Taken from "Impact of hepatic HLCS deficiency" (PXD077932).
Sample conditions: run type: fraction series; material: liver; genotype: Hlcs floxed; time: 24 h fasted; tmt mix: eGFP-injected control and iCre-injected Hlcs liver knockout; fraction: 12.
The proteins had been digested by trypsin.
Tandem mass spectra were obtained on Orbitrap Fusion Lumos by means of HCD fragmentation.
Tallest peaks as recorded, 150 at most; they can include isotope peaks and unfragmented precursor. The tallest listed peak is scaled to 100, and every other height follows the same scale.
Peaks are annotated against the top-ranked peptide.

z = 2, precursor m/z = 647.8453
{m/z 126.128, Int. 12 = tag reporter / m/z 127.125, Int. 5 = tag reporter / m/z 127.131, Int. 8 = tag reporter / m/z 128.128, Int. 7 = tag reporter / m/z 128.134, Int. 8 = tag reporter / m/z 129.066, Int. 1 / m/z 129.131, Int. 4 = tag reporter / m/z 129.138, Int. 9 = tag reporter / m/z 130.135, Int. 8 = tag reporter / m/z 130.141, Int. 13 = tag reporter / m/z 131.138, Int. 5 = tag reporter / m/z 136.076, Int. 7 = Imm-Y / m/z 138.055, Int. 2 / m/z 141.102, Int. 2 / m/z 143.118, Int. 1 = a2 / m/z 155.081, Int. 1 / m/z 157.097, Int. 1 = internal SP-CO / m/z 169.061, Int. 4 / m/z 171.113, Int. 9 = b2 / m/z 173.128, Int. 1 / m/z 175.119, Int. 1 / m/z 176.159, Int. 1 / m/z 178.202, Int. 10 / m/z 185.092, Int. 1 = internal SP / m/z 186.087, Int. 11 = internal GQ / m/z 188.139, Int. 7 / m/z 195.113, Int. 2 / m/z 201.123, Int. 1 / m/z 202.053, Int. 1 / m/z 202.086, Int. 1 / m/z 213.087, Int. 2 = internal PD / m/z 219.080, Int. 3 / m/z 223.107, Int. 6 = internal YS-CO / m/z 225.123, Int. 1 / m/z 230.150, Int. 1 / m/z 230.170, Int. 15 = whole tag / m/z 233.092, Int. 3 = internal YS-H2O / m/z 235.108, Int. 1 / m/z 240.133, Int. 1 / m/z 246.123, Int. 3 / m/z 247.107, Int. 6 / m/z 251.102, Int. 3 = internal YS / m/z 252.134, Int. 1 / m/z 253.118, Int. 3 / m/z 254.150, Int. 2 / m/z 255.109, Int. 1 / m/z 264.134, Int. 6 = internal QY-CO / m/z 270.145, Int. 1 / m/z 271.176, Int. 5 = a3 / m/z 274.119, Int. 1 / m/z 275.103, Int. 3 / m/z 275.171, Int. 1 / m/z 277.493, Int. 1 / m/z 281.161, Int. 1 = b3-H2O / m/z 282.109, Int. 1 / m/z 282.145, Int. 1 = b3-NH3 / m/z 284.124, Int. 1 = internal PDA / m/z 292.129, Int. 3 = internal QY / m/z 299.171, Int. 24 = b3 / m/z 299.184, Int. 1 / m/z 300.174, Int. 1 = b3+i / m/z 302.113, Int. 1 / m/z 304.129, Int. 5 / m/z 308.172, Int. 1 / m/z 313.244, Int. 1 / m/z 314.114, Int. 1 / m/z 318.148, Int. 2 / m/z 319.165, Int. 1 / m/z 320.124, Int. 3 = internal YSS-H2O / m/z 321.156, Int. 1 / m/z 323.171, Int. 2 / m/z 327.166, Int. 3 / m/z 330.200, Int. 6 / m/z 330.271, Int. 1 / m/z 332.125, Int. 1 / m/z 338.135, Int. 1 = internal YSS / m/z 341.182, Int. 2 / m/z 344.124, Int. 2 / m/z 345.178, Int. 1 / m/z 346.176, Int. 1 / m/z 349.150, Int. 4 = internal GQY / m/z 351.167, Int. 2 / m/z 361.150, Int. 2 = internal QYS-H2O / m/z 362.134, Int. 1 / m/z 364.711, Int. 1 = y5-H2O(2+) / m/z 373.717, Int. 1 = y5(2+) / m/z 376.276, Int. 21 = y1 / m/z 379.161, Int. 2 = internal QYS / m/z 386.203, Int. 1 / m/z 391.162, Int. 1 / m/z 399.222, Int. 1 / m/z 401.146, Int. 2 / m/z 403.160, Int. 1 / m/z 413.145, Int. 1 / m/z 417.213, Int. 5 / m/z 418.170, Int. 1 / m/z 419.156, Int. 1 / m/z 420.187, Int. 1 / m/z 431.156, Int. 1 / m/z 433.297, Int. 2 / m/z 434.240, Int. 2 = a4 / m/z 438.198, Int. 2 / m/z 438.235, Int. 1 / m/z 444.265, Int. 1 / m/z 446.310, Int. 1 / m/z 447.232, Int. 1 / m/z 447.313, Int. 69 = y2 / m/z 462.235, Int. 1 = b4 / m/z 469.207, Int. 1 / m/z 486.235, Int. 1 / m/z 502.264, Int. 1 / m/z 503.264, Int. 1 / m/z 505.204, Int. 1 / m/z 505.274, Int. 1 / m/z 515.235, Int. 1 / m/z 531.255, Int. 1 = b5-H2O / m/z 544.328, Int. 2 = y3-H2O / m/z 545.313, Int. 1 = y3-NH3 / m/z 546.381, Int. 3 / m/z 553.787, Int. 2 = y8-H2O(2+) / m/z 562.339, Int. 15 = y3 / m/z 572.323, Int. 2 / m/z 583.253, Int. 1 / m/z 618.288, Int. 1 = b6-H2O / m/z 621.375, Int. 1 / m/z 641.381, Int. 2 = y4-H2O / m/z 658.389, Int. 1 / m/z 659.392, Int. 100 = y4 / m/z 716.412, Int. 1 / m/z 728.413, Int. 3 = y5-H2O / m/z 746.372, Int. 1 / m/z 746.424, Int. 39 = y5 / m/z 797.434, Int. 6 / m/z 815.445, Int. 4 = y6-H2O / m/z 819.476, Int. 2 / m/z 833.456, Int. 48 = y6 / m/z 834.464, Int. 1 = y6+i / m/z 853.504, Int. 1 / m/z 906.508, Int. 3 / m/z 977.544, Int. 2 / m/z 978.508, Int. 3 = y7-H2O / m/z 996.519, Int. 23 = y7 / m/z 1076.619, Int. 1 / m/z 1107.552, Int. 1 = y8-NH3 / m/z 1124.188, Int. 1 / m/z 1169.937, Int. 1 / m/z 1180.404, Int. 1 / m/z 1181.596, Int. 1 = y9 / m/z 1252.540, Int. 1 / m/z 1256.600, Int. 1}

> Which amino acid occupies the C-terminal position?
Lysine (K)

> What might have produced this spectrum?
LGQYSSPDAK(tmt), very strong

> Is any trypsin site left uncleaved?
Zero.